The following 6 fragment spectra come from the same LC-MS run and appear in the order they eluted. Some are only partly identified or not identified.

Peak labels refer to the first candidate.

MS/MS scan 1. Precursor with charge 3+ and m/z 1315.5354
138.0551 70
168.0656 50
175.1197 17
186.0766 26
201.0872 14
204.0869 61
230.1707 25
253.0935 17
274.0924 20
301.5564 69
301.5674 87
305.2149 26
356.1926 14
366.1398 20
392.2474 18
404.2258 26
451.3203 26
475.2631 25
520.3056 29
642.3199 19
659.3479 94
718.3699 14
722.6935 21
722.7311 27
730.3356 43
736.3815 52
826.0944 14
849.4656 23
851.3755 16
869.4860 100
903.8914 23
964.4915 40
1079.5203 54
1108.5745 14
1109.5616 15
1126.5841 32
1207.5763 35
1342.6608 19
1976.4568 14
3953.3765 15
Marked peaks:
175.1197 → y1+
404.2258 → y4+
475.2631 → y5+
659.3479 → y7+
869.4860 → y9+
1126.5841 → y11+
1342.6608 → y13+
851.3755 → y16++
392.2474 → b1+
520.3056 → b2+
736.3815 → b4+
849.4656 → b5+
964.4915 → b6+
1079.5203 → b7+
1207.5763 → b8+
730.3356 → b10++
642.3199 → y7-NH3+
1108.5745 → y11-H2O+
1109.5616 → y11-NH3+
718.3699 → b4-H2O+
903.8914 → b13-H3PO4++
253.0935 → HD internal
305.2149 → cleaved tag
Top hit: [+304.2071]-SQSELDDQHDYDS[+79.9663]VAS[+79.9663]DEDTDQEPLPSAGATR with an M+2 precursor
Probability correct: 80%

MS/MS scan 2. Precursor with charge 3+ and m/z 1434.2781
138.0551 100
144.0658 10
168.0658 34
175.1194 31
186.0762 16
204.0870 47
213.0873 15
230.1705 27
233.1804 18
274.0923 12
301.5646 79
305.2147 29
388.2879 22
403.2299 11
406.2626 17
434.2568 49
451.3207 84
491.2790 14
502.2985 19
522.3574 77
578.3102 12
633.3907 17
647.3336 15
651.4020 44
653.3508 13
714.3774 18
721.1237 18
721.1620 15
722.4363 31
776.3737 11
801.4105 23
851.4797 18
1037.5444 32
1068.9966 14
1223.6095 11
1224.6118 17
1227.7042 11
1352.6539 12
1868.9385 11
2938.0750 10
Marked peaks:
451.3207 → y1+
522.3574 → y2+
651.4020 → y3+
722.4363 → y4+
851.4797 → y5+
1037.5444 → y7+
1223.6095 → y9+
1352.6539 → y10+
434.2568 → b1+
491.2790 → b2+
578.3102 → b3+
633.3907 → y3-H2O+
647.3336 → b4-H3PO4+
776.3737 → b5-H3PO4+
406.2626 → a1+
305.2147 → cleaved tag
1224.6118 → y9+ 13C
Top hit: [+304.2071]-EGSS[+79.9663]EK[+304.2071]DEGEQEEEEGET[+79.9663]EAEGEGEEAEAK[+304.2071] with an M+1 precursor
Probability correct: 85%
Intensity explained: 46%; Bond coverage: 11 of 29; Stretches of unproven order: S4-A20, G22-E23, G24-E25

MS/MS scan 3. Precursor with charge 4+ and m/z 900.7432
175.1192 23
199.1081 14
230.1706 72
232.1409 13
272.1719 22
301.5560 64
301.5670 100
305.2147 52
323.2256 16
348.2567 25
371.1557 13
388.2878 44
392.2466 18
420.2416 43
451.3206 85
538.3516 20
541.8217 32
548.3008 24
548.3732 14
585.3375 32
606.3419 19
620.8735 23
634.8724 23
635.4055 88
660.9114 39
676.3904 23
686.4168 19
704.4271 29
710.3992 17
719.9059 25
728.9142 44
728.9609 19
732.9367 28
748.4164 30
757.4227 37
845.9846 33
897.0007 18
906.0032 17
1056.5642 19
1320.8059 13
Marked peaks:
451.3206 → y1+
538.3516 → y2+
635.4055 → y3+
420.2416 → b1+
541.8217 → b4++
585.3375 → b5++
634.8724 → b6++
728.9142 → b8++
757.4227 → b9++
906.0032 → b12++
704.4271 → y4-H3PO4+
1320.8059 → y7-H3PO4+
660.9114 → y7-H3PO4++
732.9367 → y9-H3PO4++
845.9846 → y11-H3PO4++
676.3904 → b7-H2O++
719.9059 → b8-H2O++
748.4164 → b9-H2O++
897.0007 → b12-H2O++
392.2466 → a1+
371.1557 → SPEG internal
305.2147 → cleaved tag
Top hit: [+304.2071]-DK[+304.2071]TESVTSGPLSPEGSPSK[+304.2071]S[+79.9663]PSK[+304.2071] with an M+1 precursor
Probability correct: 90%
Next best: [+304.2071]-DK[+304.2071]TESVTSGPLSPEGSPS[+79.9663]K[+304.2071]SPSK[+304.2071] with an M+1 precursor (5%)
Intensity explained: 58%; Bond coverage: 10 of 22; Stretches of unproven order: K2-E4, T7-S8, P10-S12, P13-S20

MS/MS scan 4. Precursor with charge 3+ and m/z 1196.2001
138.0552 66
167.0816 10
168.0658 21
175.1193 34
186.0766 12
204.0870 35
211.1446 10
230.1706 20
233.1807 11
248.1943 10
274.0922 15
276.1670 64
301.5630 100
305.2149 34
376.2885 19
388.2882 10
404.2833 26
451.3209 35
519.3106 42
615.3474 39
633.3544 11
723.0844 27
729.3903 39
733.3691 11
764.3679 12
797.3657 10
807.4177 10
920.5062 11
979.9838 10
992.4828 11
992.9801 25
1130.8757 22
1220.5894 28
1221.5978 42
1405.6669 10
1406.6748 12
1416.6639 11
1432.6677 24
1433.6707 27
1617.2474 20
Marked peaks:
175.1193 → y1+
276.1670 → y2+
615.3474 → y5+
729.3903 → y6+
1220.5894 → y10+
1432.6677 → y12+
404.2833 → b1+
519.3106 → b2+
633.3544 → b3+
807.4177 → b5+
920.5062 → b6+
992.4828 → y17-H3PO4++
1405.6669 → b11-H3PO4+
376.2885 → a1+
305.2149 → cleaved tag
992.9801 → y17-H3PO4++ 13C
1221.5978 → y10+ 13C
1406.6748 → b11-H3PO4+ 13C
1433.6707 → y12+ 13C
Top hit: [+304.2071]-VDNSSLT[+79.9663]GESEPQTRS[+79.9663]PDFTNENPLETR with an M+2 precursor
Probability correct: 50%
Next best: [+304.2071]-VDNSSLTGES[+79.9663]EPQTRS[+79.9663]PDFTNENPLETR with an M+2 precursor (30%); [+304.2071]-VDNSSLT[+79.9663]GESEPQT[+79.9663]RSPDFTNENPLETR with an M+2 precursor (5%)

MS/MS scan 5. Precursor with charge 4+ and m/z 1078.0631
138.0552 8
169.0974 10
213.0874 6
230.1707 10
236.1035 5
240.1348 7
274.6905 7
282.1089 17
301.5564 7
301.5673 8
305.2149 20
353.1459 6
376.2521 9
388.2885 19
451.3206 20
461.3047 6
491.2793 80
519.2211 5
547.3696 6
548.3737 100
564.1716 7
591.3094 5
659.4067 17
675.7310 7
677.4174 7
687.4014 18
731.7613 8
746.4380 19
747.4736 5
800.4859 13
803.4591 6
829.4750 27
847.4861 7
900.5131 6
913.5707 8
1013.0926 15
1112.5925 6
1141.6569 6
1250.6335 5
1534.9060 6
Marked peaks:
451.3206 → y1+
548.3737 → y2+
274.6905 → y2++
677.4174 → y3+
376.2521 → b1+
491.2793 → b2+
687.4014 → b4+
800.4859 → b5+
913.5707 → b6+
1141.6569 → b8+
1013.0926 → b13++
675.7310 → b13+++
731.7613 → b15+++
659.4067 → y3-H2O+
746.4380 → y4-H3PO4+
847.4861 → y5-H3PO4+
169.0974 → PA internal
213.0874 → DP internal
240.1348 → PAA internal
564.1716 → PSS[+79.9663]PD internal
747.4736 → SNLK[+304.2071] internal
305.2149 → cleaved tag
Top hit: [+304.2071]-ADPVLLNNHSNLK[+304.2071]PAPTVPAAPSS[+79.9663]PDATS[+79.9663]EPK[+304.2071] with an M+1 precursor
Probability correct: 55%
Next best: [+304.2071]-ADPVLLNNHSNLK[+304.2071]PAPTVPAAPS[+79.9663]SPDATS[+79.9663]EPK[+304.2071] with an M+1 precursor (15%); [+304.2071]-ADPVLLNNHSNLK[+304.2071]PAPT[+79.9663]VPAAPSSPDATS[+79.9663]EPK[+304.2071] with an M+1 precursor (10%)

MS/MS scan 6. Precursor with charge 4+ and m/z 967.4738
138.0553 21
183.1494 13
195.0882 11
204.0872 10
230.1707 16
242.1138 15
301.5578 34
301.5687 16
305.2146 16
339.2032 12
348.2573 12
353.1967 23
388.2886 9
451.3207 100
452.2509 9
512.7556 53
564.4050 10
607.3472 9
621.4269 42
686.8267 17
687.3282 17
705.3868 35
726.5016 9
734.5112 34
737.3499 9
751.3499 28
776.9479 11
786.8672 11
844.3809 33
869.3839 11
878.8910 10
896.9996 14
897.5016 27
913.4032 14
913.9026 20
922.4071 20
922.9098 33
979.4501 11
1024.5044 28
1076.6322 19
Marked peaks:
451.3207 → y1+
564.4050 → y2+
621.4269 → y3+
734.5112 → y4+
705.3868 → b3+
353.1967 → b3++
1024.5044 → b6+
512.7556 → b6++
686.8267 → b9++
751.3499 → b10++
786.8672 → b11++
844.3809 → b12++
1076.6322 → y8-H3PO4+
607.3472 → y9-H3PO4++
896.9996 → y15-H3PO4++
878.8910 → b13-H2O++
922.4071 → b14-H2O++
979.4501 → b15-NH3++
195.0882 → HG internal
242.1138 → PGS internal
339.2032 → PIQ internal
452.2509 → PGSPI internal
305.2146 → cleaved tag
687.3282 → b9++ 13C
897.5016 → y15-H3PO4++ 13C
922.9098 → b14-H2O++ 13C
Top hit: [+304.2071]-REDGFDFSNEADSSIPGSPIQHGS[+79.9663]TDLGIK[+304.2071] with an M+2 precursor
Probability correct: 50%
Next best: [+304.2071]-REDGFDFSNEADSSIPGSPIQHGST[+79.9663]DLGIK[+304.2071] with an M+2 precursor (35%)

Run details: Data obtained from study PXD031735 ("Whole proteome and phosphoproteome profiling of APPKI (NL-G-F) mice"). Derived from Mus musculus. Recorded for this sample: material: brain. Proteolytic enzyme: trypsin. Peptides were fragmented with HCD and the spectra were recorded on Q Exactive HF.